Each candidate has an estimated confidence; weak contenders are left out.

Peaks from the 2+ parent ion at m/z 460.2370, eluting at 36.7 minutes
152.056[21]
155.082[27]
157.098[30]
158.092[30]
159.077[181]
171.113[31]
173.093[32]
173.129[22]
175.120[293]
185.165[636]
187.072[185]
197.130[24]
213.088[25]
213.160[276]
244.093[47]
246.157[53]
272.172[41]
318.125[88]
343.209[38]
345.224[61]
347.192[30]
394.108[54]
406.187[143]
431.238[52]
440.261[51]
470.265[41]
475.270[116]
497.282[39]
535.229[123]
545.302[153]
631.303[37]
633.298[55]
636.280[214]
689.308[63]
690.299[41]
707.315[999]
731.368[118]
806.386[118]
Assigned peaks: {"155.082": "AT-H2O internal", "158.092": "y1-NH3", "171.113": "VA internal", "173.093": "AT internal", "175.120": "y1", "185.165": "a2", "213.160": "b2", "318.125": "y2-NH3", "406.187": "y3", "535.229": "y4", "636.280": "y5", "689.308": "y6-H2O", "707.315": "y6", "806.386": "y7"}
First choice: LVATEAC(+57.02)R - confident
Molecular formula: C37H66N12O13S | Calculated monoisotopic mass: 918.4593 Da | Mass error: +0.2 ppm | Share of listed intensity explained: 67% | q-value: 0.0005 | From protein: Phosphatase, Ppx/GppA family (SPO1859, Q5LSA9) | Location: 103-110 | Taxon: Ruegeria pomeroyi | Precursor neutral mass: 918.459 Da
Likely co-fragmented peptide: DAGEAEGIR (2+), giving b2 187.072, b3 244.093, y3 345.224, y5 545.302, y7 731.368

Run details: Organisms in this study: Alteromonas macleodii and Ruegeria pomeroyi DSS-3. Sample details: strain: DSS-3; material: cells; medium: acetate. For digestion, trypsin was used. Data were collected on Orbitrap Fusion.